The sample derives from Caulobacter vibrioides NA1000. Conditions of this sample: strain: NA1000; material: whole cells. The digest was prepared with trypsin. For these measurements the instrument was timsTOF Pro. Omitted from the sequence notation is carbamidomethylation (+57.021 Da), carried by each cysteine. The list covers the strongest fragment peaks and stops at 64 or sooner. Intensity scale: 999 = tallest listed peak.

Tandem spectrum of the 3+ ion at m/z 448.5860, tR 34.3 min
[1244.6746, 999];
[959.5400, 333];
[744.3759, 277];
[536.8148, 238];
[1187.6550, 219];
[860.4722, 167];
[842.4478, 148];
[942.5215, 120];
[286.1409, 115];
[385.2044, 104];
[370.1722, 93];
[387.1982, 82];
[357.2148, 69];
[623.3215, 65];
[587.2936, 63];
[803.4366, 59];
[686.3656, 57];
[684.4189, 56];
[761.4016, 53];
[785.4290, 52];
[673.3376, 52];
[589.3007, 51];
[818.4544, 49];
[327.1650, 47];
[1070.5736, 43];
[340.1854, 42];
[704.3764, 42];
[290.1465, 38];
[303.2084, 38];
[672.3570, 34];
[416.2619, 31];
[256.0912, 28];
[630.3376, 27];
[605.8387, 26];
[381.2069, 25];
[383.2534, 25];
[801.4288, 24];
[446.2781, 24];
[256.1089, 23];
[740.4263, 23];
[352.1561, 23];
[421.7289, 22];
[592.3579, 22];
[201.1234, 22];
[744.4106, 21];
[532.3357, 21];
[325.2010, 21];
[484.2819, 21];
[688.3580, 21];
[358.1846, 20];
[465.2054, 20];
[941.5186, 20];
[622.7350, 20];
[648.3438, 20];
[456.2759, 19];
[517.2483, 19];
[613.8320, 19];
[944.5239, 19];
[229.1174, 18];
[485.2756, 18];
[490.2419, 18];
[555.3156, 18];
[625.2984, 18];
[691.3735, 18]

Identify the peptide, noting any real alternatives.
VGDIVVAFRPDR
Posterior probability: 0.99

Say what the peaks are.
| m/z | ion |
|---|---|
| 201.1234 | internal DI-CO |
| 229.1174 | internal DI |
| 286.1409 | internal GDI |
| 290.1465 | y2 |
| 357.2148 | a4 |
| 370.1722 | y3-NH3 |
| 381.2069 | y6²⁺ |
| 385.2044 | b4 |
| 387.1982 | y3 |
| 421.7289 | y7-H2O²⁺ |
| 484.2819 | b5 |
| 536.8148 | y9²⁺ |
| 613.8320 | y11-H2O²⁺ |
| 672.3570 | y5-H2O |
| 673.3376 | y5-NH3 |
| 744.3759 | y6-NH3 |
| 761.4016 | y6 |
| 842.4478 | y7-H2O |
| 860.4722 | y7 |
| 941.5186 | y8-H2O |
| 942.5215 | y8-NH3 |
| 959.5400 | y8 |
| 1187.6550 | y10 |
| 1244.6746 | y11 |

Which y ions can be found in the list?
y2, y3, y6, y7, y8, y9, y10 and y11.

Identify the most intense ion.
Identity of m/z 1244.6746: y11 - the last 11 residues (GDIVVAFRPDR), charge 1+.

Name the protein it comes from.
Alkaline phosphatase (CCNA_02545, A0A0H3CCE1), residues 471 to 482.

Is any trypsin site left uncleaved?
Count: 0.